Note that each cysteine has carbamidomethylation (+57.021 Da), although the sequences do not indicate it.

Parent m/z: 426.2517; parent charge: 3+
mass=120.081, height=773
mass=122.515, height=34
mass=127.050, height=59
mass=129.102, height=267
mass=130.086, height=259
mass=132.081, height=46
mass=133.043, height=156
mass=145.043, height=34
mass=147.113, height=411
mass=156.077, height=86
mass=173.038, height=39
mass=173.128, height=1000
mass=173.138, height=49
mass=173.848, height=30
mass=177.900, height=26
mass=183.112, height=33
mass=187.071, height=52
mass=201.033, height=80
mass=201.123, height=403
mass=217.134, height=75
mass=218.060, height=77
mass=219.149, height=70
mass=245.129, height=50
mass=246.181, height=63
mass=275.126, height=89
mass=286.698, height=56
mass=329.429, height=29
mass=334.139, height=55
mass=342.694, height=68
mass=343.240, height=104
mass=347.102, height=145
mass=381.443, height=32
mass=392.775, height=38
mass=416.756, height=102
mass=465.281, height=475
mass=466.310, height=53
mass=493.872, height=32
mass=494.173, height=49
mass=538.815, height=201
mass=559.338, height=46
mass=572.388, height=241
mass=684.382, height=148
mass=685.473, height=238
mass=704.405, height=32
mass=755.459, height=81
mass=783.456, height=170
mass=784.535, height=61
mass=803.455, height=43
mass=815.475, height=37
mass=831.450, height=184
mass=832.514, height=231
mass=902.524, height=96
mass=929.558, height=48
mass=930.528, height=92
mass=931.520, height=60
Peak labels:
| m/z | ion |
|---|---|
| 147.113 | y(1) +K |
| 246.181 | y(2) +V |
| 416.756 | y(7)++ |
| 929.558 | y(8) +P |
| 465.281 | y(8)++ |
| 538.815 | y(9)++ +F |
| 201.123 | b(2) +SL |
| 129.102 | y(1)-H2O |
| 130.086 | y(1)-NH3 |
| 815.475 | y(7)-NH3 |
| 183.112 | b(2)-H2O |
| 173.128 | a(2) |
| 217.134 | internal FP-CO |
| 245.129 | internal FP |
| 684.382 | internal PPRVYA |
| 120.081 | immonium F |
What it could be:
#1 SLFPPRVYAVK (99%)
Elemental formula: C62H97N15O14
Bonds covered: 5 of 10
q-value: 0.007
Protein's organism: Trichoplusia ni
Precursor neutral mass: 1275.733 Da
Order not fixed by the main ion series: S1-L2, P5-A9

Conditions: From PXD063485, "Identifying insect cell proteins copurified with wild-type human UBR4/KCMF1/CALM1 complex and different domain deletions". The sample was prepared from Trichoplusia ni. Recorded for this sample: strain: High Five cells; material: purified recombinant human UBR4/KCMF1/CALM1 complex with copurified insect proteins; extract: HisTrap affinity and size-exclusion purification. Digested with trypsin. For these measurements the instrument was Orbitrap Exploris 480 and fragmentation was done by HCD.